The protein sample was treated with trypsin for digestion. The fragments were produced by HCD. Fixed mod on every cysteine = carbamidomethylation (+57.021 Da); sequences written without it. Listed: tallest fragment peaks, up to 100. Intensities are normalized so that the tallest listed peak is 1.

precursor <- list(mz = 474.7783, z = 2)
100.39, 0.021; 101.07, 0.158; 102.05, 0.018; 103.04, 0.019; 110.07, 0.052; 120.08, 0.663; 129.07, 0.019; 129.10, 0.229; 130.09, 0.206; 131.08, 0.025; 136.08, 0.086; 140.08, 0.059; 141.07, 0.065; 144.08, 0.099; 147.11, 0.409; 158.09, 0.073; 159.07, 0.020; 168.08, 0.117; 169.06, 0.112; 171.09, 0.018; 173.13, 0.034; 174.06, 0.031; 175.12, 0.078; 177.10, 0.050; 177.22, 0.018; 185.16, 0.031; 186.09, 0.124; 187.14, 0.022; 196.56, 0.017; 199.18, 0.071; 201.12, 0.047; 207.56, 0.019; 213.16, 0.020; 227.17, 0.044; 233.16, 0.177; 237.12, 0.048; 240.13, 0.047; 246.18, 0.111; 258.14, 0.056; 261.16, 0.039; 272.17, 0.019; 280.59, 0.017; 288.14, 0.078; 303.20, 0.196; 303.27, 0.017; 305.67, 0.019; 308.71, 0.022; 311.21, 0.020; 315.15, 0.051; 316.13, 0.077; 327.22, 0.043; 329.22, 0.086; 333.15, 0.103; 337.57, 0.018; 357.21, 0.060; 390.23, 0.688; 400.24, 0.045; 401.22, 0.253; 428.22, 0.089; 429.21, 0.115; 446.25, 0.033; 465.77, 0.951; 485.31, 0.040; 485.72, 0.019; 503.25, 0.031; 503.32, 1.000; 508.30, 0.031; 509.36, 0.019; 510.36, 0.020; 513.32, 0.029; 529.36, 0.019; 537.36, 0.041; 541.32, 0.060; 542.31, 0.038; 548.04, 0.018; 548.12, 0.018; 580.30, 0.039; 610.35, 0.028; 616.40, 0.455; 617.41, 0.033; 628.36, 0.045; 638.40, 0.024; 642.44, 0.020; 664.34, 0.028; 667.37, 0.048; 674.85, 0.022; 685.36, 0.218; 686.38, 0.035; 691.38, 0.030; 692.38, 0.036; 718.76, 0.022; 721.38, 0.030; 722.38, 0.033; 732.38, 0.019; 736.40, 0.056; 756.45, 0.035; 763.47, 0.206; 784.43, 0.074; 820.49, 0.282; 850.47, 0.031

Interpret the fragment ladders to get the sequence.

Precursor (2+) at m/z 474.7783: neutral mass 947.542 Da.

In the y series, reading runs from the C-terminus and begins at water plus a proton (19.018):
y1 147.11: +128.09 = K
y2 246.18: +99.07 = V
y3 303.20: +57.02 = G
y4 390.23: +87.03 = S
y5 503.32: +113.09 = L/I
y6 616.40: +113.08 = L/I
y7 763.47: +147.07 = F
y8 820.49: +57.02 = G
Intact peptide (MH+) less the final y ion: 128.06 = Q

Start at 1.007 (a proton) and follow the b series from the N-terminus:
b2 186.09: +185.08 = possibly A + N, or G + Q
b3 333.15: +147.06 = F

The sequence assigned to this spectrum is QGFILSGVK, and its computed mass is 947.544 Da. The masses do not tell L from I, so that choice is not read from the ladders.

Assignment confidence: very strong, 99%
Fragment matches:
503.32	y5
465.77	precursor-H2O^2
390.23	y4
120.08	imm(F)
616.40	y6
147.11	y1
820.49	y8
129.10	y1-H2O
685.36	b7-H2O
130.09	y1-NH3
763.47	y7
303.20	y3
233.16	internal FI-CO
101.07	a1
186.09	b2
168.08	b2-H2O
429.21	b4-NH3
169.06	b2-NH3
246.18	y2
333.15	b3
428.22	b4-H2O
316.13	b3-NH3
784.43	b8-H2O
158.09	a2
199.18	internal IL-CO
357.21	internal LSGV
258.14	internal LSG
315.15	b3-H2O
240.13	internal LSG-H2O
201.12	internal LS
227.17	internal IL
485.31	y5-H2O
261.16	internal FI
173.13	internal LS-CO
308.71	y6^2